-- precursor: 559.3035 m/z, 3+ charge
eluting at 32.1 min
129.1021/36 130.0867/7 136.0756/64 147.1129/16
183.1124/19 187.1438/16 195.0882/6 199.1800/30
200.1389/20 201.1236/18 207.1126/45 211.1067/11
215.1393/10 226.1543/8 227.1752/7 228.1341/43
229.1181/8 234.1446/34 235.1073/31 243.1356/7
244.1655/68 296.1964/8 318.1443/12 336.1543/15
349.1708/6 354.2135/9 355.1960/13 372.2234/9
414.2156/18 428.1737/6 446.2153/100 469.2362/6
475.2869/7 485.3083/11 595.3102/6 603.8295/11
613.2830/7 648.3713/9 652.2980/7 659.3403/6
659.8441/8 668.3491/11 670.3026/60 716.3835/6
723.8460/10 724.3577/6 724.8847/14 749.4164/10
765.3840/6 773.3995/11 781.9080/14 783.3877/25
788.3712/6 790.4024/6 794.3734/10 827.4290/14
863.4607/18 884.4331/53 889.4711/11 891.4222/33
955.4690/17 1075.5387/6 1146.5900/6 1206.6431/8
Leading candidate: INLETNKNTYIQPK
Confidence: high, 99%
Close rivals: none in contention
Modified residues: none | Molecular formula: C74H122N20O24 | Precursor mass error: -3.2 ppm | Matched intensity: 39% | Backbone bonds with an ion: 11 of 13 | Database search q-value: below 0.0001
Fragment ions:
y1: 147.1129
y2: 244.1655
y3: 372.2234
y4: 485.3083
y5: 648.3713
y6: 749.4164
y7: 863.4607
y10: 1206.6431
y10^2: 603.8295
y11^2: 668.3491
y12^2: 724.8847
y13^2: 781.9080
b2: 228.1341
y1-18: 129.1021
y1-17: 130.0867
y2-18: 226.1543
y3-18: 354.2135
y3-17: 355.1960
y10-17^2: 595.3102
y11-18^2: 659.3403
y12-17^2: 716.3835
y13-17^2: 773.3995
b2-17: 211.1067
a2: 200.1389
imm(Y): 136.0756
y11-18^2 M+1: 659.8441
Apparently also in the isolation window: YATLGTYDSK (2+), giving y2 234.1446, b2 235.1073, b3 336.1543, y3 349.1708, y5 613.2830, y6 670.3026, y7 783.3877, y8 884.4331, y9 955.4690

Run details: Sample: Maribacter sp. MAR_2009_72. Conditions of this sample: strain: MAR_2009_72 (DSM 29384); material: cells; medium: HaHa_100V with 0.3 g/L casamino acids; treatment: galactose; dose: 2 g/L; time: harvest at OD600 0.25. Cleaved with trypsin. The mass spectrometer used was Q Exactive HF, with HCD as the fragmentation method.